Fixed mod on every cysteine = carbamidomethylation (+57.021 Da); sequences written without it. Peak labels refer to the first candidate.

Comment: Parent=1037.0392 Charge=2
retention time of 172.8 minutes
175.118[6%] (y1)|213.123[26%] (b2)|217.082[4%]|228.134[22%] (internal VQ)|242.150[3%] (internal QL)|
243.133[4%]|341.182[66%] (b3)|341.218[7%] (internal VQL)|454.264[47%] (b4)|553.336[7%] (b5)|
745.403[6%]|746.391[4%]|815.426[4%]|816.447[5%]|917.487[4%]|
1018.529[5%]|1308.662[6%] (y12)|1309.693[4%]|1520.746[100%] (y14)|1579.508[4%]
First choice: (ac)-AVQLVPDSALSLLMMTEGR
Estimated confidence: probable, 90%
Mods: acetylation on the N-terminus; Monoisotopic mass: 2072.0646 Da; Mass error: -0.4 ppm; Explained intensity: 86%; Protein: FERM domain containing 4A (Frmd4a, H3BIZ7); Observed mass: 2072.064 Da

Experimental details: The sample material stems from Mus musculus. Sample conditions: material: whole brain lysate immunoprecipitate; treatment: control IgG IP; extract: gel plug in-gel tryptic digest. enzyme=trypsin. Measured on Q Exactive Plus.